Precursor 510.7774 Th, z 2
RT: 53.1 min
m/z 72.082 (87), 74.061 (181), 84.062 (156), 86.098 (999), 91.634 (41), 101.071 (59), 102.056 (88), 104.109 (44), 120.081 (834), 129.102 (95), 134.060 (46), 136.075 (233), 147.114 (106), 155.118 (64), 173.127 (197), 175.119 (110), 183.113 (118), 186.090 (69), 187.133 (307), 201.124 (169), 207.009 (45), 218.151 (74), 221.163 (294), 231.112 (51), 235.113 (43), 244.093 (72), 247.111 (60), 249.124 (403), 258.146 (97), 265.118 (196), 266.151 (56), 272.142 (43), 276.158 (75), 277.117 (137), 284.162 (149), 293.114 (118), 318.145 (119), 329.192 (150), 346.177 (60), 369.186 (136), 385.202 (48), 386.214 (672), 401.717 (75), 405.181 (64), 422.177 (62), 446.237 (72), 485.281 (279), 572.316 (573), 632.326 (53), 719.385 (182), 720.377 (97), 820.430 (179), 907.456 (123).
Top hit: ISTFSVGPGR - very high, 99%
Modified residues: none | Elemental formula: C45H73N13O14 | Calculated mass: 1019.5400 Da | Precursor error: +0.2 ppm | Matched intensity: 64% | Bonds covered: 8 of 9 | Protein's organism: Streptococcus pneumoniae
Ions assigned: V immonium (72.08); T immonium (74.06); L/I immonium (86.10); F immonium (120.08); a_2 (173.13); y_1 (175.12); b_2-H2O (183.11); b_2 (201.12); int TF-H2O (231.11); int TF (249.12); b_3-H2O (284.16); y_3 (329.19); y_4-NH3 (369.19); y_4 (386.21); y_8-H2O²⁺ (401.72); y_5 (485.28); y_6 (572.32); y_7 (719.39); y_8 (820.43); y_9 (907.46)

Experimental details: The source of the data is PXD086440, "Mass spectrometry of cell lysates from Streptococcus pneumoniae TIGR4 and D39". Species in the dataset: Streptococcus pneumoniae TIGR4 and Streptococcus pneumoniae D39. Digestion: trypsin. Source instrument: Q Exactive HF.